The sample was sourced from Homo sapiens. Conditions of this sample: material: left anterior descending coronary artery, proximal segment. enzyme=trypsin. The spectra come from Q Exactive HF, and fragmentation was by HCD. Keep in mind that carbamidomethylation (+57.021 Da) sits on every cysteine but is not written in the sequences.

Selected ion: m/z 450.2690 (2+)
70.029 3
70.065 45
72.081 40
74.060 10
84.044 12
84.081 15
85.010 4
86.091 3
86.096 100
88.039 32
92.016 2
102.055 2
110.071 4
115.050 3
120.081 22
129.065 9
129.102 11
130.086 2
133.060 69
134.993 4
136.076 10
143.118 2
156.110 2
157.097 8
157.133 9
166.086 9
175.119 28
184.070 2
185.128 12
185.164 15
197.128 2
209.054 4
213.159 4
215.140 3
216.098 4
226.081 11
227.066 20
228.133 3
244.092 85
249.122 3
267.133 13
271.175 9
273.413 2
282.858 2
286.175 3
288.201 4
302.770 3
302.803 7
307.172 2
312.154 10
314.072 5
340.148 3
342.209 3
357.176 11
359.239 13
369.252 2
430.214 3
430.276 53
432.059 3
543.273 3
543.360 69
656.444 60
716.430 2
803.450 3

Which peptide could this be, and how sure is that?
- DQLLAAIR	very high

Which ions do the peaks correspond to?
  84.04 imm Q-NH3
  86.10 imm L/I
  88.04 a1
  157.13 int(LA-CO)
  175.12 y1
  185.13 int(LA)
  216.10 a2
  226.08 b2-H2O
  227.07 b2-NH3
  244.09 b2
  271.18 y2-NH3
  288.20 y2
  340.15 b3-NH3
  357.18 b3
  359.24 y3
  430.28 y4
  543.36 y5
  656.44 y6

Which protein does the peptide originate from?
Leiomodin-1 (LMOD1, P29536), residues 576 to 583.